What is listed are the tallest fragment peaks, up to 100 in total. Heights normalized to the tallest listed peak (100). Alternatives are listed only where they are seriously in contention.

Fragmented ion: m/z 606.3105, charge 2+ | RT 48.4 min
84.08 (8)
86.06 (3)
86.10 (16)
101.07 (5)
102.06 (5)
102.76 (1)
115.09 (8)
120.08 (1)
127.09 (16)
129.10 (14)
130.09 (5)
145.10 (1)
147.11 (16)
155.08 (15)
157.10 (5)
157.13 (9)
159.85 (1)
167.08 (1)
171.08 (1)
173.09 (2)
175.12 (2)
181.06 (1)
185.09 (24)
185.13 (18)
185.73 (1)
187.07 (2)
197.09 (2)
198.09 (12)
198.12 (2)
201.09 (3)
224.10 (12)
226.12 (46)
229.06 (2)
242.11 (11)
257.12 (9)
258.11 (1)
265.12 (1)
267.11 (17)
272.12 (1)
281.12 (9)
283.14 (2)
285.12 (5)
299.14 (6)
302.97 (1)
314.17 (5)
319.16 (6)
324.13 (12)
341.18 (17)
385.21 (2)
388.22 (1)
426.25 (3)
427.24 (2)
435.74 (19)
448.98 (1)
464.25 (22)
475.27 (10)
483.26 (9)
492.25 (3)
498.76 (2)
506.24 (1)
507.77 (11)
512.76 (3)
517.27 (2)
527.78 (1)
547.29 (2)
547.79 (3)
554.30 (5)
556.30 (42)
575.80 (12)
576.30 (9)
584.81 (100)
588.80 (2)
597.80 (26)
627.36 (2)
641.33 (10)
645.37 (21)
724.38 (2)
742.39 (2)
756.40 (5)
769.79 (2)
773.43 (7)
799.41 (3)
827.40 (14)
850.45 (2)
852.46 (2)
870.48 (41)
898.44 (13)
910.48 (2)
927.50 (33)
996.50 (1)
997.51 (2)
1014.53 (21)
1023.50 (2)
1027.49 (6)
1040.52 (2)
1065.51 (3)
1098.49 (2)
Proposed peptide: (+43.01)-GPSGPQGIRGDK (99%)
Modifications: carbamylation on the N-terminus
Formula: C49H82N18O18
Calculated monoisotopic mass: 1210.6054 Da
Share of listed intensity explained: 59%
Assignments: K-NH3 immonium (84.08); L/I immonium (86.10); Q immonium (101.07); internal GP-CO (127.09); y1-H2O+ (129.10); y1-NH3+ (130.09); y1+ (147.11); internal GP (155.08); b2+ (198.09); internal PQ-CO (198.12); internal PSG-H2O (224.10); internal PQ (226.12); internal PSG (242.11); a3+ (257.12); b3-H2O+ (267.11); internal GPQ (283.14); b3+ (285.12); y3+ (319.16); b4-H2O+ (324.13); y8++ (435.74); y9++ (464.25); y4+ (475.27); y10-H2O++ (498.76); y10++ (507.77); y11-H2O++ (547.29); y11-NH3++ (547.79); y11++ (556.30); precursor-NH3++ (597.80); y6-H2O+ (627.36); y6+ (645.37); y7-NH3+ (756.40); y7+ (773.43); y8-H2O+ (852.46); y8+ (870.48); y9-NH3+ (910.48); y9+ (927.50); y10-NH3+ (997.51); y10+ (1014.53); b11+ (1065.51)

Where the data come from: The sample is from Homo sapiens. Recorded for this sample: material: high-grade serous ovarian tumour tissue; clinical group: high-grade serous ovarian cancer. Proteolysis was carried out with trypsin. Fragment ions were generated by HCD.